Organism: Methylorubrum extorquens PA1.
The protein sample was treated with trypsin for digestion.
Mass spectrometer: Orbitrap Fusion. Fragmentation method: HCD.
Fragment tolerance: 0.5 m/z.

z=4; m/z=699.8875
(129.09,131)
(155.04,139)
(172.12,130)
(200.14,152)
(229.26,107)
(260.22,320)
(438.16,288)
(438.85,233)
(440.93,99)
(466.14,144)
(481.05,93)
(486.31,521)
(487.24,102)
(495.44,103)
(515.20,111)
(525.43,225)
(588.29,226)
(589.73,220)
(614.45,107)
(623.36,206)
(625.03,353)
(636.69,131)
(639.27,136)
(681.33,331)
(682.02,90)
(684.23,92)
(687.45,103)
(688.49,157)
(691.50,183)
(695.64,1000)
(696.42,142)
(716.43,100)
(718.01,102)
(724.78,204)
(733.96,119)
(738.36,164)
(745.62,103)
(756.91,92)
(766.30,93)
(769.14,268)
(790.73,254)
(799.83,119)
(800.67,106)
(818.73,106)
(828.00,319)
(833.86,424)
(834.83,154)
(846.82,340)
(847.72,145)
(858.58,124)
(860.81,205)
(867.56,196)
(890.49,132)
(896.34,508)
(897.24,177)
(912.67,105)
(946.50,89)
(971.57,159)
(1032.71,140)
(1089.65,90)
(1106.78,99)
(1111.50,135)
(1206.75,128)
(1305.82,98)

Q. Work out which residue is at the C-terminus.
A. K, lysine.

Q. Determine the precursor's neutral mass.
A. It is 2795.521 Da, since (m/z − 1.00728) × 4 gives that value.

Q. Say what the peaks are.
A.
695.64,p-H2O++++
486.31,y4
896.34,y18++
833.86,y24+++
625.03,y12++
846.82,y17++ or b25+++
681.33,y13++ or y20+++
260.22,y2
790.73,y23+++
525.43,y9++ or b5-NH3
724.78,y14++
738.36,b7-H2O or b22+++
200.14,b2
639.27,b6-H2O
890.49,y26+++
129.09,y1-H2O
172.12,a2
912.67,y8
487.24,y4 M+1
1106.78,y10 or b22++
1089.65,y10-NH3

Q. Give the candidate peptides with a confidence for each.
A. QAVENDVHIVGVSSLAAGHLTLVPELK (confidence 0.99)

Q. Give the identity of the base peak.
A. m/z 695.64 is assigned as p-H2O++++, that is, the whole peptide after loss of water.